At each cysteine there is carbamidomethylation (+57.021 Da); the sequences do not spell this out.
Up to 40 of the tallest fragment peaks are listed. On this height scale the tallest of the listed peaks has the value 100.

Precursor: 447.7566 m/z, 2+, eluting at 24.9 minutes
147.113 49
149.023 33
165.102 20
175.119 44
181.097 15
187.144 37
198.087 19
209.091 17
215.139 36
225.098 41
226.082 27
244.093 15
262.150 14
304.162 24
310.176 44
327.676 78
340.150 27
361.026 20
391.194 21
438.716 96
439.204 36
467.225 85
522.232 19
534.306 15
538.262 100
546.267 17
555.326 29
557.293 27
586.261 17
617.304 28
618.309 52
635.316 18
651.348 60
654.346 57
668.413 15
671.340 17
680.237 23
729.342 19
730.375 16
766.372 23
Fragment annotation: 147.113: y1 | 209.091: b2-H2O | 546.267: b5-H2O | 555.326: y5 | 617.304: b6-H2O | 635.316: b6 | 668.413: y6 | 730.375: b7-H2O
Candidate: EPLSHALK
How sure: strong, 90%
Modifications: none
Calculated mass: 893.4971 Da
Backbone bonds with an ion: 4 of 7
From protein: Long-chain-fatty-acid--CoA ligase ACSBG1 (ACSBG1, Q2KHW5)
Location: 38-45
Species: Bos taurus
Residues whose order the peaks leave open: E1-P2, S4-A6
Likely also present: QDLAYER (2+), giving 175.119: y1 | 244.093: b2 | 304.162: y2 | 467.225: y3 | 538.262: y4 | 651.348: y5 | 766.372: y6

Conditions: The sample analysed here came from Bos taurus. Proteins were subjected to digestion with trypsin. MS2 spectra: HCD, acquired on Q Exactive.